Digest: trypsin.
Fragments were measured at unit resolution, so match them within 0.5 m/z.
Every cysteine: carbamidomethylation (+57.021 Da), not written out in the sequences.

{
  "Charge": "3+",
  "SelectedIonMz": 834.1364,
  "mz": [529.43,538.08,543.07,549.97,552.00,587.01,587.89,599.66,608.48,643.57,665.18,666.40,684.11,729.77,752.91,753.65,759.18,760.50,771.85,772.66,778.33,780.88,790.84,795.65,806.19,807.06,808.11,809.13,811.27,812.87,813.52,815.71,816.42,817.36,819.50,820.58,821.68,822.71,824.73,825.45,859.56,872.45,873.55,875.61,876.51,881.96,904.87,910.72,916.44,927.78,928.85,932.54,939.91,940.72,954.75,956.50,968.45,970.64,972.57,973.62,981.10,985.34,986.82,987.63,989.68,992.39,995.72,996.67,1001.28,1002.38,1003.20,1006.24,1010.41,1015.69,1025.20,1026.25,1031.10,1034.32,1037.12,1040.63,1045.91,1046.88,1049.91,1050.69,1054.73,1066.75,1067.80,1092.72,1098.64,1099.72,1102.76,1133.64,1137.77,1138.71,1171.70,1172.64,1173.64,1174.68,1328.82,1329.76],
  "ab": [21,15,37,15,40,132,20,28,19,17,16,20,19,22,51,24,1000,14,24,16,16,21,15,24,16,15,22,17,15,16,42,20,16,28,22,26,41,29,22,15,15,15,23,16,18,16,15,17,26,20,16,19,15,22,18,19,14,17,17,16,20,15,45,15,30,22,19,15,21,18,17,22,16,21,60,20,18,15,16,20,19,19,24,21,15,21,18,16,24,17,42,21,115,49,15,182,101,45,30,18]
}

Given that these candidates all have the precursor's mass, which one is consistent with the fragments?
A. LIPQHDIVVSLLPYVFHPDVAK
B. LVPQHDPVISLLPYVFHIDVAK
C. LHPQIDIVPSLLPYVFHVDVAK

A fits best.

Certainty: 99%
Annotation:
759.18: y20+++
1172.64: y10+
587.01: y10++
1137.77: y20++
1173.64: y10+ isotope
1025.20: y18++
986.82: b17++
1102.76: b10+
813.52: y7+
1328.82: b12+
817.36: b7+
916.44: b8+
1015.69: b9+
1329.76: b12+ isotope